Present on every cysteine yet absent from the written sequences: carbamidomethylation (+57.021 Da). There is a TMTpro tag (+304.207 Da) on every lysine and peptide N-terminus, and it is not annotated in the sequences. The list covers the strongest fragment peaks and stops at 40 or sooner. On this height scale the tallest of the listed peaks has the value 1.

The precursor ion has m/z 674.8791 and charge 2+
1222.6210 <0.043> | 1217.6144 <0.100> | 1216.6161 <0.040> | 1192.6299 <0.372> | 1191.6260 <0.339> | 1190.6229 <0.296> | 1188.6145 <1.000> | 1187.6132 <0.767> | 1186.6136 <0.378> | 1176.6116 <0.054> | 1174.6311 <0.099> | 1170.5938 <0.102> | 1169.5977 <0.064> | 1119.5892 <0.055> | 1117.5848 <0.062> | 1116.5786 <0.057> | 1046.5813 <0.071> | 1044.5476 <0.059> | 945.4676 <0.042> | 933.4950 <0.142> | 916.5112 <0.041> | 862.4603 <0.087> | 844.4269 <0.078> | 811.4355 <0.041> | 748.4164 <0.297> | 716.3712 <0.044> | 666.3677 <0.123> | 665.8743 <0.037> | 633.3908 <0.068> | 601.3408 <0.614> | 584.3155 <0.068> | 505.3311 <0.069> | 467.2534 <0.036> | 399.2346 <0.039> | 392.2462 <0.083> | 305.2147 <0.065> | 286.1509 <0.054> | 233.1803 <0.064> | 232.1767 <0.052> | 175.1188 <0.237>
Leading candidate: SIQDNALQR - 0.99
PTMs: only the fixed ones
Molecular formula: C50[13C]7H98N16[15N]2O19
Monoisotopic mass: 1347.7431 Da
Share of listed intensity explained: 36%
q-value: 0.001
Peptide ends: one end was not made by the enzyme
Peaks accounted for: 175.1188 -> y1 +R, 601.3408 -> y5, 716.3712 -> y6 +D, 844.4269 -> y7 +Q, 392.2462 -> b1 +S, 505.3311 -> b2 +I, 633.3908 -> b3 +Q, 748.4164 -> b4 +D, 862.4603 -> b5 +N, 933.4950 -> b6 +A, 1046.5813 -> b7 +L, 1174.6311 -> b8 +Q, 286.1509 -> y2-NH3, 399.2346 -> y3-NH3, 584.3155 -> y5-NH3, 665.8743 -> precursor-H2O++, 666.3677 -> precursor-NH3++, 305.2147 -> cleaved tag

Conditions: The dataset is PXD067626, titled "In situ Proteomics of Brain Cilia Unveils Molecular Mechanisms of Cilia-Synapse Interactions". Biological source: Mus musculus. Peptides were produced with trypsin as the protease. Fragmentation = HCD.